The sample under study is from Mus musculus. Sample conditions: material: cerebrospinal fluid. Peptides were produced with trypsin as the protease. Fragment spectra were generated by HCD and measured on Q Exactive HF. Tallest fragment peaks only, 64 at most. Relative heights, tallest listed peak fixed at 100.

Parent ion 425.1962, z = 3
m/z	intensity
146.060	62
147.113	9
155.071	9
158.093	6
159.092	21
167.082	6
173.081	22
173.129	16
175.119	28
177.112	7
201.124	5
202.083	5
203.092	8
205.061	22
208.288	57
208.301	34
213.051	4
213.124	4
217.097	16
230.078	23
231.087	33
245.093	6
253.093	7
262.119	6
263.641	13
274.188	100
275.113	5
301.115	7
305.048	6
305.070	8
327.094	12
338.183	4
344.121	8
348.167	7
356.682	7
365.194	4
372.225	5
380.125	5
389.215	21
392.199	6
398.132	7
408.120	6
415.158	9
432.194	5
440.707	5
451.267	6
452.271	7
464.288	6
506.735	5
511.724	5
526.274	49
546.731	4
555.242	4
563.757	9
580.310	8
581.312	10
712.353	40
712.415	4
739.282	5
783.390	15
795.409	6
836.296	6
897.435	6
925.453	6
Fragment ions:
175.119  y1
274.188  y2
389.215  y3
526.274  y4
263.641  y4++
712.353  y5
356.682  y5++
783.390  y6
392.199  y6++
897.435  y7
506.735  y8++
563.757  y9++
262.119  b2
158.093  y1-NH3
348.167  y5-NH3++
440.707  y7-NH3++
555.242  y9-NH3++
245.093  b2-NH3
202.083  internal-ND-CO
230.078  internal-ND
253.093  internal-HD
301.115  internal-DNA
344.121  internal-NDN
415.158  internal-NDNA
159.092  Imm-W
Top hit: FNDNAWHDVR [very strong, 99%]
Mods: none | Formula: C56H76N18O17 | Calculated mass: 1272.5636 Da | Error: +2.5 ppm | Matched intensity: 48% | Bond coverage: 9 of 9 | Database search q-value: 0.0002 | Observed mass: 1272.567 Da